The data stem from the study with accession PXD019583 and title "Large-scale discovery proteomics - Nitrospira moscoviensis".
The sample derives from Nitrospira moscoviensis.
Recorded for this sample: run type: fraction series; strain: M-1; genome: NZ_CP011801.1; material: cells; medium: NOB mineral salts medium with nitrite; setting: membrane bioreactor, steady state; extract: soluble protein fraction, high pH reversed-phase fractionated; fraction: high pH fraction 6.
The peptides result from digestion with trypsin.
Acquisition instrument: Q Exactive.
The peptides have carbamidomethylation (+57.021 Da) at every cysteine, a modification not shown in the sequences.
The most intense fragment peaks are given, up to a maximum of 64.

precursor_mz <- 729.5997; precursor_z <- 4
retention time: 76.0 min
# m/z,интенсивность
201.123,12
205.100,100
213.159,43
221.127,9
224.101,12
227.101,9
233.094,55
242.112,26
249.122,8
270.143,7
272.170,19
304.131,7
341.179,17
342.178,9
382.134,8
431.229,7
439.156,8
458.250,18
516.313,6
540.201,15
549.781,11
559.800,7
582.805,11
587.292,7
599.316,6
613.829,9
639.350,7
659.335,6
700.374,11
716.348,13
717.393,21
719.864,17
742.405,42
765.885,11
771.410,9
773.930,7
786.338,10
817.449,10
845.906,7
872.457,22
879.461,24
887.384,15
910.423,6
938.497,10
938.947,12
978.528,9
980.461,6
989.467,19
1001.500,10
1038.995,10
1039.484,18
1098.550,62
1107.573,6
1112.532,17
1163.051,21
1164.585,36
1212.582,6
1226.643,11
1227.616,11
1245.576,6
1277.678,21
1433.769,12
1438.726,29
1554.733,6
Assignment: TMASTVTFVTGHEDPDKPETALEWPR
Posterior probability: 99%
Could also be: none
Mods: none
Formula: C128H195N33O43S
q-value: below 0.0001
Source protein: uroporphyrinogen-III C-methyltransferase (hemD, A0A0K2GBE6)
Location: 140-165
Protein's organism: Nitrospira moscoviensis
Precursor neutral mass: 2914.370 Da
Residues whose order the peaks leave open: T1-M2, S4-T5, H12-D14, P15-D16, P25-R26
Fragment annotation: 272.170 = y_2 | 458.250 = y_3 | 587.292 = y_4 | 700.374 = y_5 | 771.410 = y_6 | 872.457 = y_7 | 1001.500 = y_8 | 1098.550 = y_9 | 549.781 = y_9++ | 1226.643 = y_10 | 613.829 = y_10++ | 1438.726 = y_12 | 719.864 = y_12++ | 910.423 = y_15++ | 938.947 = y_16++ | 989.467 = y_17++ | 1038.995 = y_18++ | 1112.532 = y_19++ | 1163.051 = y_20++ | 1212.582 = y_21++ | 233.094 = b_2 | 304.131 = b_3 | 342.178 = y_5-NH3++ | 980.461 = y_17-H2O++ | 205.100 = a_2 | 201.123 = TV internal | 221.127 = TF-CO internal | 227.101 = PE internal | 249.122 = TF internal | 341.179 = PDK internal | 382.134 = HED internal | 439.156 = GHED internal
Probably co-isolated: IVVGGQSLGVIGEVHPEVLER, 3+, precursor 729.74. Ions: 213.159 = b_2 | 516.313 = y_4 | 742.405 = y_6 | 879.461 = y_7 | 978.528 = y_8 | 1107.573 = y_9 | 1277.678 = y_11 | 1433.769 = y_13